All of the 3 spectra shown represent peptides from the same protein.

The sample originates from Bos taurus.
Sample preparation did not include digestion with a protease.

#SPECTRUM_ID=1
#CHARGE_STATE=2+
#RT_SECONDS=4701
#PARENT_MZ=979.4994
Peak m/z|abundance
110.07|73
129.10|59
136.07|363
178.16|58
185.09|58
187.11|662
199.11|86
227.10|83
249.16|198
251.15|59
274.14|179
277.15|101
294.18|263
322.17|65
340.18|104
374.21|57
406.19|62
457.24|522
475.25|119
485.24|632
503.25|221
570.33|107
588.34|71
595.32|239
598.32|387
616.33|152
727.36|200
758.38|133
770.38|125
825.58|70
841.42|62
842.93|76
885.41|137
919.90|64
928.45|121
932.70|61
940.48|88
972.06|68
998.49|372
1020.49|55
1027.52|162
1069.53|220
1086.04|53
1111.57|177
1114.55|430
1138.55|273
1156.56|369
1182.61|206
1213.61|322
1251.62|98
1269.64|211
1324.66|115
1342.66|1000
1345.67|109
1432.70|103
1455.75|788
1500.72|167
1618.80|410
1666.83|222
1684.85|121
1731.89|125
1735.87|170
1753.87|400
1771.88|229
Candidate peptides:
1) EPLYIEVDQIYHLASPA	secure
Peak annotations: immonium H 110.07, immonium Y 136.07, internal SP 185.09, y2 187.11, a2 199.11, b2 227.10, internal LY-CO 249.16, internal HL 251.15, y3 274.14, internal LY 277.15, b3-H2O 322.17, b3 340.18, internal PLY 374.21, internal YIE 406.19, a4 475.25, b4-H2O 485.24, b4 503.25, a5 588.34, y6 595.32, b5-H2O 598.32, b5 616.33, b6-H2O 727.36, y7 758.38, b14++ 842.93, y10 1114.55, y11 1213.61, y12-H2O 1324.66, y12 1342.66, b11-H2O 1345.67, y13 1455.75, b12 1500.72, y14 1618.80, b14-H2O 1666.83, b14 1684.85, y15 1731.89, b15-H2O 1753.87, b15 1771.88

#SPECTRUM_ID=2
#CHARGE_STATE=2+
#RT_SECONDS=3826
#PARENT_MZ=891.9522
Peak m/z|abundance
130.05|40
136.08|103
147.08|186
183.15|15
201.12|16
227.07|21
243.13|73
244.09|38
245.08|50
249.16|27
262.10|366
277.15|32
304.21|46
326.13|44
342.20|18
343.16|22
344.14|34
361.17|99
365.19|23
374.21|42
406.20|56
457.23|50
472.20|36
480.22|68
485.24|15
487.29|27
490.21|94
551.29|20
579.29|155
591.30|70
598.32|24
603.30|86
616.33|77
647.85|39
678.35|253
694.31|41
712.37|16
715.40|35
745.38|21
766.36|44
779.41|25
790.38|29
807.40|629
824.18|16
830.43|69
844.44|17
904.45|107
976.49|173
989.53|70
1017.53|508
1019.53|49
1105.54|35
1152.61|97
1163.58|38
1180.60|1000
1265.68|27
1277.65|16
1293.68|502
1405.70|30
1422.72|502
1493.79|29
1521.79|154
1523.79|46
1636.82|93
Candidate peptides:
1) INHDVVEPLYIEVDQ	secure
Peak annotations: y1-NH3 130.05, immonium Y 136.08, y1 147.08, internal IE 243.13, y2-H2O 244.09, y2-NH3 245.08, internal LY-CO 249.16, y2 262.10, internal LY 277.15, internal IEV 342.20, y3-H2O 343.16, y3-NH3 344.14, y3 361.17, b3 365.19, internal PLY 374.21, internal YIE 406.20, internal IEVD 457.23, y4-H2O 472.20, b4 480.22, internal PLYI 487.29, y4 490.21, a5 551.29, b5 579.29, y5 603.30, internal PLYIE 616.33, b6 678.35, internal PLYIEV 715.40, y6 766.36, a7 779.41, b7-NH3 790.38, b7 807.40, b8 904.45, y8 976.49, a9 989.53, b9 1017.53, y9 1105.54, a10 1152.61, b10-NH3 1163.58, b10 1180.60, a11 1265.68, b11 1293.68, b12-NH3 1405.70, b12 1422.72, a13 1493.79, b13 1521.79, b14 1636.82

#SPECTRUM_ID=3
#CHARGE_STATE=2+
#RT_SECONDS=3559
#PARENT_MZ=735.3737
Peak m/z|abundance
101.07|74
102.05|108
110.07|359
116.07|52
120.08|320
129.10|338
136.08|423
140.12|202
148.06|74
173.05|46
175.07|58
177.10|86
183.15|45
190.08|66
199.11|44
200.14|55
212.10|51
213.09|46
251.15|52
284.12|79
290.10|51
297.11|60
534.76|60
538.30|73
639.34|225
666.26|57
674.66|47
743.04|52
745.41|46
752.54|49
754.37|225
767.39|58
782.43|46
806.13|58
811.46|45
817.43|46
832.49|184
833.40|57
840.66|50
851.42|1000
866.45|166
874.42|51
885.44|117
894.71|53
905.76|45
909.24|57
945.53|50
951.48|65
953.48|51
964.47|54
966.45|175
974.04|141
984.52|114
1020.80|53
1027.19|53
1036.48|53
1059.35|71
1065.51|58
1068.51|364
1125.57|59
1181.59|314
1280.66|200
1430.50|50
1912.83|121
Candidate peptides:
1) TRAFQYVSDLVNG	secure
Peak annotations: immonium Q 101.07, immonium F 120.08, immonium Y 136.08, y2-NH3 173.05, y2 190.08, b9++ 534.76, b6 767.39, b7 866.45, b8 953.48, b9 1068.51, b10 1181.59, b11 1280.66

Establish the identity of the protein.
UDP-glucuronic acid decarboxylase 1 (UXS1, A0AAA9T394).

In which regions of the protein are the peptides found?
INHDVVEPLYIEVDQ (141-155), EPLYIEVDQIYHLASPA (147-163), TRAFQYVSDLVNG (296-308).

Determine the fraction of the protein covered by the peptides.
Coverage by residue: 36 of 433 (8%).